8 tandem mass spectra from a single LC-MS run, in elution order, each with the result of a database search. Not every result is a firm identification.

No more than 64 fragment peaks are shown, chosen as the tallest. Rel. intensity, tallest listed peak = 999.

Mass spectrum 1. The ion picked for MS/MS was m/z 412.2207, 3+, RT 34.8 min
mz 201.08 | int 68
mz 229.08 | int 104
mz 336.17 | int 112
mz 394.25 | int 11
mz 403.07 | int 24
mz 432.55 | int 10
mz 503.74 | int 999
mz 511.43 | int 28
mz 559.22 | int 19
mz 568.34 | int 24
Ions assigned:
503.74: y8²⁺
336.17: y8³⁺
568.34: y9²⁺ +E
229.08: b2 +VE
201.08: a2
Proposed sequence: VEPAMIENR[Label:13C(6)15N(4)]R[Label:13C(6)15N(4)]
Confidence in the match: 60%
Other contenders: other 40%

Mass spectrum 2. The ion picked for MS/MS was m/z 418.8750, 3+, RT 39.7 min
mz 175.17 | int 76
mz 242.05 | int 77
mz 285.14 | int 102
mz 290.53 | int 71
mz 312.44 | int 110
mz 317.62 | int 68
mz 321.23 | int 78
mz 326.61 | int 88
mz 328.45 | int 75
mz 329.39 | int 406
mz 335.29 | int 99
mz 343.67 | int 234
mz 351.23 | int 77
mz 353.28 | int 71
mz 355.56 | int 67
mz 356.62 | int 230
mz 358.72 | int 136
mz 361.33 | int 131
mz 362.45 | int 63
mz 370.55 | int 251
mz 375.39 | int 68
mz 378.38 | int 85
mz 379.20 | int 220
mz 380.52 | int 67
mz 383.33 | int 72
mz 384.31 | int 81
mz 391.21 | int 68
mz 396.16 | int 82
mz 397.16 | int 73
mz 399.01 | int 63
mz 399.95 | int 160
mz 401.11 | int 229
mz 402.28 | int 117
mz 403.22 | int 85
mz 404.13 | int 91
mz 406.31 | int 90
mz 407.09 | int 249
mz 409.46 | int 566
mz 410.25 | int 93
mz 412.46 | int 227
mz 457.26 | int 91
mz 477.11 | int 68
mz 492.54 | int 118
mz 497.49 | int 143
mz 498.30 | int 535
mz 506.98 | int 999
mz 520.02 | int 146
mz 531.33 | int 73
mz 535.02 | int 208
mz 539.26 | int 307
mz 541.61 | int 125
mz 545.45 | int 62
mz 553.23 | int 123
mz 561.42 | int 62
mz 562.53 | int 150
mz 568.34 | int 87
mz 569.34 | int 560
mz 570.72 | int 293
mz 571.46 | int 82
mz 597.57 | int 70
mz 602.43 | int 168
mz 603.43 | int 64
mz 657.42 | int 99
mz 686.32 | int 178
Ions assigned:
383.33: y3 +EVK[Label:13C(6)15N(2)]
498.30: y4 +D
569.34: y5 +A
285.14: y5²⁺
358.72: y6²⁺ +F
539.26: b4
686.32: b5 +F
343.67: b5²⁺
379.20: b6²⁺ +A
Proposed sequence: R[Label:13C(6)15N(4)]EENFADEVK[Label:13C(6)15N(2)]
Confidence in the match: 30%
Other contenders: other 70%

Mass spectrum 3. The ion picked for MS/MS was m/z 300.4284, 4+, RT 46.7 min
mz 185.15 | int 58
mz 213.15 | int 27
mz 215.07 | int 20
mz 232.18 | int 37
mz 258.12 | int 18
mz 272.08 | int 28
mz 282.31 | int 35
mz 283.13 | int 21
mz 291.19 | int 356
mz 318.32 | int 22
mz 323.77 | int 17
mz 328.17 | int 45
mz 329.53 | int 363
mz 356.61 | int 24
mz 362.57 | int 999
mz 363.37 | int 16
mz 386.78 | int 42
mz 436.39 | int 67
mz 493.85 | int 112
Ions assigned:
318.32: y5²⁺
386.78: y6²⁺ +H
436.39: y7²⁺ +V
291.19: y7³⁺
493.85: y8²⁺ +D
329.53: y8³⁺
362.57: y9³⁺ +V
213.15: b2 +IV
328.17: b3 +D
Proposed sequence: IVDVHISHLR[Label:13C(6)15N(4)]
Confidence in the match: 99%
Other contenders: none found
Formula: C47[13C]6H89N13[15N]4O14 | Monoisotopic mass: 1197.6858 Da | Backbone bonds with an ion: 5 of 9

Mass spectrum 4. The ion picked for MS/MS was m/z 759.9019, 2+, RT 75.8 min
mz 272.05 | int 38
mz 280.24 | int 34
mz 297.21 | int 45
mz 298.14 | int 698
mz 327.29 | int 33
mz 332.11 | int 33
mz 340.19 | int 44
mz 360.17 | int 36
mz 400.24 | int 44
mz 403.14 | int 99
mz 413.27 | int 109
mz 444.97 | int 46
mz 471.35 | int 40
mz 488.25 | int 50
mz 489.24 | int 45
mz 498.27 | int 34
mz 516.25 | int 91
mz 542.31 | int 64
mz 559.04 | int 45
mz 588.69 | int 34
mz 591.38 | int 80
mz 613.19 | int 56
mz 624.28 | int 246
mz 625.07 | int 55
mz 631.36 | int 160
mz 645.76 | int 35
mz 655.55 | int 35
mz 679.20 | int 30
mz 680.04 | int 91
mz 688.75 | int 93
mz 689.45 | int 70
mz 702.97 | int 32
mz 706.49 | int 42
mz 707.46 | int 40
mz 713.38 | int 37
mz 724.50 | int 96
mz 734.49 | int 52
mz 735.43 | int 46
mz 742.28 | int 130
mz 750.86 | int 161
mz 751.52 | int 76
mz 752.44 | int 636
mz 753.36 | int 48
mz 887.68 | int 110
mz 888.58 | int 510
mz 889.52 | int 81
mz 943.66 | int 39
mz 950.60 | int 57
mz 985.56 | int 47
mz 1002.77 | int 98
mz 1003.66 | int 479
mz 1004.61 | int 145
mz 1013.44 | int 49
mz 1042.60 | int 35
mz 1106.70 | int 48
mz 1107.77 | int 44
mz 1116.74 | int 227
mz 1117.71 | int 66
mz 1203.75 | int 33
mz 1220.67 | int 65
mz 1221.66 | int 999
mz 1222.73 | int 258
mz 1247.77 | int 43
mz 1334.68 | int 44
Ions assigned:
298.14: y2 +LR[Label:13C(6)15N(4)]
413.27: y3 +D
542.31: y4 +E
655.55: y5 +I
752.44: y6 +P
888.58: y7 +K[Label:13C(6)15N(2)]
444.97: y7²⁺
1003.66: y8 +D
1116.74: y9 +L
559.04: y9²⁺
1247.77: y10 +M
624.28: y10²⁺
688.75: y11²⁺ +E
724.50: y12²⁺ +A
272.05: b3 +AAE
403.14: b4 +M
516.25: b5 +L
631.36: b6 +D
1106.70: b10
1221.66: b11 +D
1334.68: b12 +L
280.24: y2-H2O
734.49: y6-H2O
985.56: y8-H2O
680.04: y11-H2O²⁺
498.27: b5-H2O
1203.75: b11-H2O
488.25: a5
750.86: parent-H2O²⁺
753.36: y6 iso1
889.52: y7 iso1
1004.61: y8 iso1
1117.71: y9 iso1
1222.73: b11 iso1
Proposed sequence: AAEMLDK[Label:13C(6)15N(2)]PIEDLR[Label:13C(6)15N(4)]
Confidence in the match: 99%
Other contenders: none found
Formula: C52[13C]12H109N11[15N]6O22S | Monoisotopic mass: 1517.7878 Da | Backbone bonds with an ion: 12 of 12

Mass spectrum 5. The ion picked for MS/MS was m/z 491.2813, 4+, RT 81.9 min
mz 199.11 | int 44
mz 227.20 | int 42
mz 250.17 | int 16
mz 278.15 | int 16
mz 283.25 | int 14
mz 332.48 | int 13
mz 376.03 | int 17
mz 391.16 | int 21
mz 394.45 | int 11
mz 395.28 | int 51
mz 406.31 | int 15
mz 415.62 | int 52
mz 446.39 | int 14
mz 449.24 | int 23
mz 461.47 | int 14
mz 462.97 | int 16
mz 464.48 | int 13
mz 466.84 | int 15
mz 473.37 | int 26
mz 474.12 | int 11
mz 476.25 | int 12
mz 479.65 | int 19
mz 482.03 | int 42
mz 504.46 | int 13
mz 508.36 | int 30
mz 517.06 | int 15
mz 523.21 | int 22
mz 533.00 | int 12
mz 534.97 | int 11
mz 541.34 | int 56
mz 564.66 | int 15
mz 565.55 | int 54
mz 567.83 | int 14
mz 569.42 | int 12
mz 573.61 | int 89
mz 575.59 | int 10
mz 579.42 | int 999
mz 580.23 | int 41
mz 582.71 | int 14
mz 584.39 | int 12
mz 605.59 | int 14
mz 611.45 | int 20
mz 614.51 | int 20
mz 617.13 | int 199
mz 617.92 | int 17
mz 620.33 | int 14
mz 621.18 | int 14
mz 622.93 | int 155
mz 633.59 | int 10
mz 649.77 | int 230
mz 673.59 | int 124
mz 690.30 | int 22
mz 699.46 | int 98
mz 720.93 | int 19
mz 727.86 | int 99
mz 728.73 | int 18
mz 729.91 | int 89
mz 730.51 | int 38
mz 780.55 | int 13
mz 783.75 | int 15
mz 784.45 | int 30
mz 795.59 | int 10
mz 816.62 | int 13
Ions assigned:
395.28: y3 +LPR[Label:13C(6)15N(4)]
508.36: y4 +I
565.55: y5 +G
649.77: b11²⁺
699.46: b12²⁺ +V
727.86: b13²⁺ +G
784.45: b14²⁺ +I
Proposed sequence: K[Label:13C(6)15N(2)]PDEIR[Label:13C(6)15N(4)]PLDSEVGILPR[Label:13C(6)15N(4)]
Confidence in the match: 45%
Other contenders: other 55%

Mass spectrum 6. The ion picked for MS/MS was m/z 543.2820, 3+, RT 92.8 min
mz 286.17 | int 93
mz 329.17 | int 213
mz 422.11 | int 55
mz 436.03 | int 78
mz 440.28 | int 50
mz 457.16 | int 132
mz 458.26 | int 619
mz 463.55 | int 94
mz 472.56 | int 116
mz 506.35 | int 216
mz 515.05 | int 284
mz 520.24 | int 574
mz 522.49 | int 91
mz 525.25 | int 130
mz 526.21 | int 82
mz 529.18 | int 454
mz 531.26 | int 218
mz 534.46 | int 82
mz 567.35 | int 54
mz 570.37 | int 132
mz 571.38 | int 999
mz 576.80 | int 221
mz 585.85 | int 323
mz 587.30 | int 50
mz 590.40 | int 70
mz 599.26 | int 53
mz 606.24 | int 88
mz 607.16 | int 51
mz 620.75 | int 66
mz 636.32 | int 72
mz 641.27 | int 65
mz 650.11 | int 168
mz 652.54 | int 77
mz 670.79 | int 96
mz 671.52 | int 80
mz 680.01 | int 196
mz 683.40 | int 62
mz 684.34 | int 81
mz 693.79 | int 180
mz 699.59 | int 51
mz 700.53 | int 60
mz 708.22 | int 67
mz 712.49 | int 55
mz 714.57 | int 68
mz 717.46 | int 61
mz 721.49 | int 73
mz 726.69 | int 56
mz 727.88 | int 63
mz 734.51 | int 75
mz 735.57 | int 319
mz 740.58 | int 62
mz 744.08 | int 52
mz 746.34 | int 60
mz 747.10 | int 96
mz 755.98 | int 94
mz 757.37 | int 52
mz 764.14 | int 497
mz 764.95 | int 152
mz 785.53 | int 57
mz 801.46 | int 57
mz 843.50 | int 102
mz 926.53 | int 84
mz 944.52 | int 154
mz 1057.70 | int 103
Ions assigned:
329.17: y3 +SGR[Label:13C(6)15N(4)]
458.26: y4 +E
571.38: y5 +L
286.17: y5²⁺
684.34: y6 +I
785.53: y7 +T
531.26: y9²⁺ +FE
721.49: y12²⁺ +K[Label:13C(6)15N(2)]ED
567.35: b5
714.57: b6 +F
843.50: b7 +E
944.52: b8 +T
1057.70: b9 +I
529.18: b9²⁺
585.85: b10²⁺ +L
693.79: b12²⁺ +ES
440.28: y4-H2O
522.49: y9-H2O²⁺
755.98: y13-H2O²⁺
926.53: b8-H2O
520.24: b9-H2O²⁺
Proposed sequence: VSK[Label:13C(6)15N(2)]EDFETILESGR[Label:13C(6)15N(4)]
Confidence in the match: 99%
Other contenders: none found
Formula: C57[13C]12H112N12[15N]6O26 | Monoisotopic mass: 1626.8220 Da | Backbone bonds with an ion: 9 of 13

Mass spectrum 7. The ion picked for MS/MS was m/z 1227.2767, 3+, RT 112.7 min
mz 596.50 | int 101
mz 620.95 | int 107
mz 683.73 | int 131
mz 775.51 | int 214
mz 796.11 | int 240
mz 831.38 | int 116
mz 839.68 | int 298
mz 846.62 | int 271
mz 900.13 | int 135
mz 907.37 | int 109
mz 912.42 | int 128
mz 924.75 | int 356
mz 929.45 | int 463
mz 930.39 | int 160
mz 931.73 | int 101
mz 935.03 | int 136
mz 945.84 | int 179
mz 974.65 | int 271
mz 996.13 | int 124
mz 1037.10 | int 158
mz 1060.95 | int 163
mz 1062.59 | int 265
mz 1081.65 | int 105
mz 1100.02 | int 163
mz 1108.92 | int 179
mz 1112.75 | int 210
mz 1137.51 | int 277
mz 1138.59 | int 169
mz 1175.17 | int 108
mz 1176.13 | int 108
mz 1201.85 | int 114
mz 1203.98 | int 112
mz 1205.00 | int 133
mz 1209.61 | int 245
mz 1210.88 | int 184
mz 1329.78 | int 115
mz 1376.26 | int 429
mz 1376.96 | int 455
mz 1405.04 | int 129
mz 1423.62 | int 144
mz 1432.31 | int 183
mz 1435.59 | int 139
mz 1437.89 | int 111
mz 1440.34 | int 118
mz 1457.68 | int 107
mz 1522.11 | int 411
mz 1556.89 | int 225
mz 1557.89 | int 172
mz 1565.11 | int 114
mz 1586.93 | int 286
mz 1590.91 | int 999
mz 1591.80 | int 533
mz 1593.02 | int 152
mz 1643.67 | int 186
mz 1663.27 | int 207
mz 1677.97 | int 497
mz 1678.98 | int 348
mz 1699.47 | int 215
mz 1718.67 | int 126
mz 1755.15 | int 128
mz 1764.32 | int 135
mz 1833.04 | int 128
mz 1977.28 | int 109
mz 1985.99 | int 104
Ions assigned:
775.51: y6
846.62: y7 +A
974.65: y8 +Q
1590.91: y13
796.11: y13²⁺
1677.97: y14 +S
839.68: y14²⁺
924.75: y16²⁺ +GL
1062.59: y18²⁺ +FE
1376.26: y24²⁺
1440.34: y25²⁺ +Q
1060.95: y27³⁺ +HY
1108.92: y29³⁺ +SG
929.45: b8
1329.78: b12
1457.68: b13 +Q
1556.89: b14 +V
1833.04: b16 +FE
945.84: b17²⁺ +G
912.42: b8-NH3
1985.99: b18-NH3
1176.13: y20²⁺ or b31³⁺
1522.11: y26²⁺ or b27²⁺
930.39: b8 iso1
1557.89: b14 iso1
1591.80: y13 iso1
1678.98: y14 iso1
Proposed sequence: NIESGHYQPTTTQVFEGLSPENLYQAHQLLEK[Label:13C(6)15N(2)]
Confidence in the match: 90%
Other contenders: none found
Formula: C157[13C]6H247N41[15N]2O54 | Monoisotopic mass: 3678.8046 Da | Backbone bonds with an ion: 14 of 31

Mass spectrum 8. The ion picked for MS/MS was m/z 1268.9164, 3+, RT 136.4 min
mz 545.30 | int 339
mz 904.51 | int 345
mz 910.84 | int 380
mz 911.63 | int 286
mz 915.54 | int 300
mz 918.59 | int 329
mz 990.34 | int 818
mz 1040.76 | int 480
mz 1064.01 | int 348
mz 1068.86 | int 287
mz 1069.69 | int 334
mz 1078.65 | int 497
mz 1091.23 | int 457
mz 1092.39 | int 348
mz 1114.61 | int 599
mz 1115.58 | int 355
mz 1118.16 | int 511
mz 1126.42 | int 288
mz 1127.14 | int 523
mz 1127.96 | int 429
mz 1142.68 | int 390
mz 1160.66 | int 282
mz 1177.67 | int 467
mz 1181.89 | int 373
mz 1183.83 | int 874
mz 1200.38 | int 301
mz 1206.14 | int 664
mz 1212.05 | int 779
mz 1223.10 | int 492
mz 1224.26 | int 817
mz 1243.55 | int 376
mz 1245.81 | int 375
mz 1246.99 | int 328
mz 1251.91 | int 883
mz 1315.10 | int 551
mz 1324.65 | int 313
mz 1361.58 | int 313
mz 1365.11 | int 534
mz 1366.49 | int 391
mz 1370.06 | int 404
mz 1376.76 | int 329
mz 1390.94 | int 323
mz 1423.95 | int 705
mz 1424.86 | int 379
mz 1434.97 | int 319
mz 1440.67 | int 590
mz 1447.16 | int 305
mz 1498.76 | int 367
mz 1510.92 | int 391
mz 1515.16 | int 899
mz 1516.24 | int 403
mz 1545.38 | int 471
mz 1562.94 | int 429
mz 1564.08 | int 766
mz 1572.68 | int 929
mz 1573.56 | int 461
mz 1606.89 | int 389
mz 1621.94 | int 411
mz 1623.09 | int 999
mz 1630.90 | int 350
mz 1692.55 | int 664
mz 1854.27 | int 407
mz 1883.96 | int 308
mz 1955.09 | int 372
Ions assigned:
1376.76: y13
990.34: y19²⁺
1091.23: y21²⁺ +SD
1126.42: y22²⁺ +A
1365.11: y26²⁺
1515.16: y28²⁺ +HY
1572.68: y29²⁺ +D
1621.94: y30²⁺ +V
1440.67: b12
1883.96: b17
1315.10: b24²⁺
1160.66: b10-H2O
1562.94: b29²⁺ or y15
Proposed sequence: EGYNVVDHYTYVLASDGDLMEGISHEAASFAGHNK[Label:13C(6)15N(2)]
Confidence in the match: 90%
Other contenders: none found
Formula: C160[13C]6H242N42[15N]2O57S | Monoisotopic mass: 3803.7253 Da | Backbone bonds with an ion: 11 of 34

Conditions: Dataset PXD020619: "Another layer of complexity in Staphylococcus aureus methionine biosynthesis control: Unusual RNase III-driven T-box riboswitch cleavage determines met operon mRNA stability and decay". The sample is from Staphylococcus aureus subsp. aureus str. Newman. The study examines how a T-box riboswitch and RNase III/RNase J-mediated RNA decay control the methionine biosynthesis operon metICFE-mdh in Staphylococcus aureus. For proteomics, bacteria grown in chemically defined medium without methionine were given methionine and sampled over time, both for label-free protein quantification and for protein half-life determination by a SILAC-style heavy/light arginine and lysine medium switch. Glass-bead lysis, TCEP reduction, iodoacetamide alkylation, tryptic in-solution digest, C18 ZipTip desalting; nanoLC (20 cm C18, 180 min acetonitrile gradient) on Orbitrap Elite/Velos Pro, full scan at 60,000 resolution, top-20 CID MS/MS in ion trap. Cleaved with trypsin. Fragmentation type: CID. Fragment masses are of low resolution, good to about 0.5 m/z.